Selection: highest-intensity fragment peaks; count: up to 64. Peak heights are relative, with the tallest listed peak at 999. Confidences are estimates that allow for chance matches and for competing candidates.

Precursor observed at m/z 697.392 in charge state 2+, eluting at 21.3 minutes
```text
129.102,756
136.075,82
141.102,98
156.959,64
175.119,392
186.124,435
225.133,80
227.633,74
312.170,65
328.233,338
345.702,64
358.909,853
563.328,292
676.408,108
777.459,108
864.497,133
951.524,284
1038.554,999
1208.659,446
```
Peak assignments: 175.12 [y1], 563.33 [y4], 676.41 [y5], 777.46 [y6], 864.50 [y7], 951.52 [y8], 1038.55 [y9], 1208.66 [y11], 186.12 [b2], 225.13 [b3-H2O], 136.08 [Y immonium]
Putative IDs:
  GKGISSSTLPYKR: 99%
Elemental formula: C61H104N18O19
Theoretical neutral mass: 1392.7725 Da
Explained intensity: 59%
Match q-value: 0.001
Source protein: 40S ribosomal protein S15 (PF3D7_1358800, Q8IDB0)
Position in protein: 8-20
Species: Plasmodium falciparum
Stretches of unproven order: G1-K2, G3-I4, P10-K12

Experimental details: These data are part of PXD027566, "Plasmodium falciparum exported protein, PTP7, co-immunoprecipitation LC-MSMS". The sample was obtained from Plasmodium falciparum 3D7. Proteins were digested with trypsin. Mass spectrometer: Q Exactive HF.